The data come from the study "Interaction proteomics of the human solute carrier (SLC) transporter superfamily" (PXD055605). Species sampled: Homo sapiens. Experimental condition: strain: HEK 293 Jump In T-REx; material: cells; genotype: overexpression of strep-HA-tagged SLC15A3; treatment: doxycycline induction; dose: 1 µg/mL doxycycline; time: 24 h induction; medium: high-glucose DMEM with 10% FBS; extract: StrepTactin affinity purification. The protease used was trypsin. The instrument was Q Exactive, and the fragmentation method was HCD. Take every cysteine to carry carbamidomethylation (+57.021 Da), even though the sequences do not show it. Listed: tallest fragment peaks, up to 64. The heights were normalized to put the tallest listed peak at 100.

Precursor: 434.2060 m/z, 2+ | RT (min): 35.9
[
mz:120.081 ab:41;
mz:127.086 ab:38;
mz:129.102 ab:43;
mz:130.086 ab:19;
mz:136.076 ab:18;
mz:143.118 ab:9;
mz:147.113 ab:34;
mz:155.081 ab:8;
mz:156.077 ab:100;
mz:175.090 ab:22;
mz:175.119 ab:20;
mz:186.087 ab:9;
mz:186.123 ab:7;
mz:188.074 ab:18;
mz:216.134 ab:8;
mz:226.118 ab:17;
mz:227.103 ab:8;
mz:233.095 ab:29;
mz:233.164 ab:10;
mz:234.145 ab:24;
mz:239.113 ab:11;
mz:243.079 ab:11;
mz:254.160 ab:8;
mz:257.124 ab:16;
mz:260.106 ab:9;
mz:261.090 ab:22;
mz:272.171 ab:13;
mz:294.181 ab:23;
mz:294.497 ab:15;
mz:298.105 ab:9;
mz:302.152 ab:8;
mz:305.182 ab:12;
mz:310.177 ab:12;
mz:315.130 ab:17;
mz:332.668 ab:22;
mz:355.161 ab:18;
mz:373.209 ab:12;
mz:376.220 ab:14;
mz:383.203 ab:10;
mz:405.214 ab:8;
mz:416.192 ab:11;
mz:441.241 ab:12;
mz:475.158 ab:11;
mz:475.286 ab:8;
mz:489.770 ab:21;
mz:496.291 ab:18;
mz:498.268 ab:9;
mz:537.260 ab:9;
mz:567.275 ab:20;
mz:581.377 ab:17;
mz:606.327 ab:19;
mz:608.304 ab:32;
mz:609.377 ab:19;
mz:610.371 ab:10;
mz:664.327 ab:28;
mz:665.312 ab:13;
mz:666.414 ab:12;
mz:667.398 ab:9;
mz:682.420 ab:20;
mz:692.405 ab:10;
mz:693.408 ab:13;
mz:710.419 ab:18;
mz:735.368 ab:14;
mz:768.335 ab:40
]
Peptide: VCANEFK
Confidence: almost certain
Elemental formula: C37H58N10O12S; Mass error: +2.1 ppm; Share of listed intensity explained: 22%; Bond coverage: 5 of 6; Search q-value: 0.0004; Source protein: General transcription factor 3C polypeptide 1 (GTF3C1, Q12789); Protein positions: 1362-1368; Species: Homo sapiens; Order not shown by the fragments: N4-E5
Labelled peaks: 147.113 -> y1, 294.181 -> y2, 537.260 -> y4, 608.304 -> y5, 768.335 -> y6, 260.106 -> b2, 129.102 -> y1-H2O, 130.086 -> y1-NH3, 405.214 -> y3-H2O, 120.081 -> F immonium